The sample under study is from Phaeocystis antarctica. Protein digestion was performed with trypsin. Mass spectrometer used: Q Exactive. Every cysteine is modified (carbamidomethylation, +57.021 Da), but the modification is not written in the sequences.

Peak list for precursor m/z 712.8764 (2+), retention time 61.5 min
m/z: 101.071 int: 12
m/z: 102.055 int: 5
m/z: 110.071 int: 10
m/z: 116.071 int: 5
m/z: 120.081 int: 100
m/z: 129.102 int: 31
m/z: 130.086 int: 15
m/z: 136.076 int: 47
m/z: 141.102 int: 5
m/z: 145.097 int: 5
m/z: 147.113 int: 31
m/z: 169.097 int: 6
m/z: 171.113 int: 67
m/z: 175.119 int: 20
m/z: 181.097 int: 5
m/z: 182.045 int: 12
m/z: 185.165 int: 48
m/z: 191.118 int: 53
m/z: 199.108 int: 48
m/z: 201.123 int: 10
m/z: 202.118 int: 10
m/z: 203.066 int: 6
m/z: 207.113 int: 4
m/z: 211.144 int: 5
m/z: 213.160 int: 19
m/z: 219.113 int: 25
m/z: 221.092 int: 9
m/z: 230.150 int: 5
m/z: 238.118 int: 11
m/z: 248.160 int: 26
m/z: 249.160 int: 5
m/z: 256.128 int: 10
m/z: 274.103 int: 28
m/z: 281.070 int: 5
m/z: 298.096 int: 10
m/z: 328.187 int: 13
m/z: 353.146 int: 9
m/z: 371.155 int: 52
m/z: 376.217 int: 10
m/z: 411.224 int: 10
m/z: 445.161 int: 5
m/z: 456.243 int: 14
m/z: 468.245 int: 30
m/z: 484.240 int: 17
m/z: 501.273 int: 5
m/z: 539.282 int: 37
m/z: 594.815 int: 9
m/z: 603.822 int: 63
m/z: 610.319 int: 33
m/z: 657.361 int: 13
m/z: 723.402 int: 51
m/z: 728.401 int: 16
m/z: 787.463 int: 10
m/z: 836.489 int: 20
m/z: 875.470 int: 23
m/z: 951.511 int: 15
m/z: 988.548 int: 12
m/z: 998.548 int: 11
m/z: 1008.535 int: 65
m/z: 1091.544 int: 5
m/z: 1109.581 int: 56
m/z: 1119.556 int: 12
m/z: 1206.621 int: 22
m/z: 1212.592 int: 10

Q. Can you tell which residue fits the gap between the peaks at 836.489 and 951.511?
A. Observed 115.022, residue mass 115.027, matched to aspartate (D).

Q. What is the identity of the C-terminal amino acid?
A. Lysine [K].

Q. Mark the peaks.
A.
147.11: y(1)+ +K
248.16: y(2)+ +T
411.22: y(3)+ +Y
468.25: y(4)+ +G
539.28: y(5)+ +A
610.32: y(6)+ +A
723.40: y(7)+ +L
836.49: y(8)+ +I
951.51: y(9)+ +D
1008.54: y(10)+ +G
1109.58: y(11)+ +T
603.82: y(12)++ +P
219.11: b(2)+ +FA
129.10: y(1)-H2O+
130.09: y(1)-NH3+
230.15: y(2)-H2O+
594.82: y(12)-H2O++
191.12: a(2)+
141.10: internal AP-CO
169.10: internal AP
171.11: internal PT-CO
181.10: internal PT-H2O
199.11: internal PT
221.09: internal GY
238.12: internal PTG-H2O
256.13: internal PTG
274.10: internal TGD
371.16: internal PTGD
484.24: internal PTGDI
120.08: Imm-F
136.08: Imm-Y

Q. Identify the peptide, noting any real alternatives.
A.
#1 FAPTGDILAAGYTK | very high